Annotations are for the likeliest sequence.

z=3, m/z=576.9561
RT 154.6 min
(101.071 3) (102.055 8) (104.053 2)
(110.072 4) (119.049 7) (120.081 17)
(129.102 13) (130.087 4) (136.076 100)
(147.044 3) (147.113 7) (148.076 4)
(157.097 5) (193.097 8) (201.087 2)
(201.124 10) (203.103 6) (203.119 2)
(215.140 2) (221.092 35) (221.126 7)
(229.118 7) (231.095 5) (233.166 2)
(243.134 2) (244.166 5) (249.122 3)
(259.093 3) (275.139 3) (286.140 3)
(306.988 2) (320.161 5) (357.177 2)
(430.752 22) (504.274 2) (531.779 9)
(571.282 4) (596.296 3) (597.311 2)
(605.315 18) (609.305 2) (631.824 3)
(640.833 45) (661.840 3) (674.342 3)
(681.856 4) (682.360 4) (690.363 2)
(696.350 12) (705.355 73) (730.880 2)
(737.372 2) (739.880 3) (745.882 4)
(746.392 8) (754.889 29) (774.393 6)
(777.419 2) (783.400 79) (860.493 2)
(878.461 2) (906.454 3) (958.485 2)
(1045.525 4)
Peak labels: 504.27 y4; 860.49 y7 +SLR; 430.75 y7^2+; 531.78 y9^2+ +SD; 605.32 y10^2+ +F; 640.83 y11^2+ +A; 705.36 y12^2+ +E; 754.89 y13^2+ +V; 783.40 y14^2+ +G; 221.09 b2 +YG; 320.16 b3 +V; 201.12 y2-18; 1045.53 y9-17; 631.82 y11-18^2+; 696.35 y12-18^2+; 745.88 y13-18^2+; 774.39 y14-18^2+; 193.10 a2; 571.28 prec-17^3+; 129.10 internal GV-28; 157.10 internal GV; 201.09 internal EA; 215.14 internal EL-28; 229.12 internal VE; 243.13 internal EL; 286.14 internal GVE; 357.18 internal GVEA; 102.06 immonium E; 120.08 immonium F; 136.08 immonium Y
Leading candidate: YGVEAFSDSLRRELS (confidence 99%)
Chemical formula: C75H117N21O26
Monoisotopic mass: 1727.8479 Da
Precursor error: -0.8 ppm
Explained intensity: 82%
Bond coverage: 8 of 14
Protein: Retinol dehydrogenase 16 (RDH16, O75452)
Location: 181-195
Residues the ladder does not order: S7-D8, S9-R11, R12-S15

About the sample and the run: The sample was obtained from Homo sapiens. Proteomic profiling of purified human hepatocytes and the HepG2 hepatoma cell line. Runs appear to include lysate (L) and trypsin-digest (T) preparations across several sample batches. Sample conditions: method: Q Exactive, LC-MS/MS. Which fragmentation method? HCD.